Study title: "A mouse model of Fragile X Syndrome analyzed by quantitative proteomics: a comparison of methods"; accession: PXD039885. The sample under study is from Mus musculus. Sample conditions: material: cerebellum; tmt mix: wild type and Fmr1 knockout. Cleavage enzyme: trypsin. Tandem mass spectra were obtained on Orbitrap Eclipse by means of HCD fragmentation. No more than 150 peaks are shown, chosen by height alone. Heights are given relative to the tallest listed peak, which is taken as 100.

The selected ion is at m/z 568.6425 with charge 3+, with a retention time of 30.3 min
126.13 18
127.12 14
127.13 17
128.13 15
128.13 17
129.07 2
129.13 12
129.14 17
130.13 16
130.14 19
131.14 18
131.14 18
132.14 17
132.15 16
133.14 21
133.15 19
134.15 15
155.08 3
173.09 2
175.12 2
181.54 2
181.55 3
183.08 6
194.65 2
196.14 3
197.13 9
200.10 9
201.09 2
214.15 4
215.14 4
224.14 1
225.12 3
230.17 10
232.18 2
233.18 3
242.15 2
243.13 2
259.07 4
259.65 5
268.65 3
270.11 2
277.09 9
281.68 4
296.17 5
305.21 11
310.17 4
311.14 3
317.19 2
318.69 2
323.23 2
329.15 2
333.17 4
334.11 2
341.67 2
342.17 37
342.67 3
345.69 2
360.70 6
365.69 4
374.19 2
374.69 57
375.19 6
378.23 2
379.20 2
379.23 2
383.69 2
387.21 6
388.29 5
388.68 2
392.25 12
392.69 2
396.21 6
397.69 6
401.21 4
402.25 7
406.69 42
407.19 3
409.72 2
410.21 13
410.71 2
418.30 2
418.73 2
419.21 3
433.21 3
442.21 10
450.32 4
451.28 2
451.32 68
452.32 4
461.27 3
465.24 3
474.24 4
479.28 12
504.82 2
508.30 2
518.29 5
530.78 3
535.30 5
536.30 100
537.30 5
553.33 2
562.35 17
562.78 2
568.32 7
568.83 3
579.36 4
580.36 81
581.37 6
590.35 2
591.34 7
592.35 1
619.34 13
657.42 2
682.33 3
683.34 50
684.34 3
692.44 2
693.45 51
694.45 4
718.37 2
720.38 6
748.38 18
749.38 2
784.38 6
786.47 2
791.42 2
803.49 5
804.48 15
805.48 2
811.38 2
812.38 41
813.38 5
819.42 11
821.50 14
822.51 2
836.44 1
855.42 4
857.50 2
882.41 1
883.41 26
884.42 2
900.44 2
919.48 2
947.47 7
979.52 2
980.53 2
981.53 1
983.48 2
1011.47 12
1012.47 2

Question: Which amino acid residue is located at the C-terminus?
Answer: Lysine, K.

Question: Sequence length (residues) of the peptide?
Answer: It has 10 residues.

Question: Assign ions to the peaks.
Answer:
y1 +K(tmtpro): 451.32
y2 +E: 580.36
y3 +L: 693.45
y4 +Q: 821.50
b1 +(tmtpro)-S: 392.25
b2 +S: 479.28
b3 +G: 536.30
b4 +M(ox): 683.34
b5 +E: 812.38
b6 +A: 883.41
b7 +Q: 1011.47
y2-H2O: 562.35
y2-H2O++: 281.68
y4-H2O: 803.49
y4-NH3: 804.48
y4-H2O++: 402.25
b2-H2O: 461.27
b3-H2O: 518.29
b4-CH4SO: 619.34
b5-CH4SO: 748.38
b6-CH4SO: 819.42
b7-CH4SO: 947.47
a2: 451.28
a3: 508.30
a5: 784.38
a6: 855.42
a7: 983.48
int EA-CO: 173.09
int EA-H2O: 183.08
int AQ: 200.10
int EA: 201.09
int QL-CO: 214.15
int LE-CO: 215.14
int LE-H2O: 225.12
int QL: 242.15
int LE: 243.13
int M(ox)E-H2O: 259.07
int M(ox)E: 277.09
int EAQ-H2O: 311.14
int EAQ: 329.15
int GM(ox)E: 334.11
intact tag: 305.21
reporter: 126.13
reporter: 127.12
reporter: 127.13
reporter: 128.13
reporter: 128.13
reporter: 129.13
reporter: 129.14
reporter: 130.13
reporter: 130.14
reporter: 131.14
reporter: 131.14
reporter: 132.14
reporter: 132.15
reporter: 133.14
reporter: 133.15
reporter: 134.15
y1 13C: 452.32
b3 13C: 537.30
y2 13C: 581.37
b4 13C: 684.34
y3 13C: 694.45
b5-CH4SO 13C: 749.38
y4-NH3 13C: 805.48
b5 13C: 813.38
y4 13C: 822.51
b6 13C: 884.42
b7 13C: 1012.47

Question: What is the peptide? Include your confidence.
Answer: (tmtpro)-SSGM(ox)EAQLEK(tmtpro), probability 0.99

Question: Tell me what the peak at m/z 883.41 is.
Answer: The peak at m/z 883.41 is b6: the first 6 residues (SSGMEA), charge 1+.

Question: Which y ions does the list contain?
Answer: y1, y2, y3 and y4.

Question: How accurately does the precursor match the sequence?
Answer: Compared with the calculated m/z (568.6425), the error amounts to 0.0 ppm.

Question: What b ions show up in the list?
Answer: b1, b2, b3, b4, b5, b6 and b7.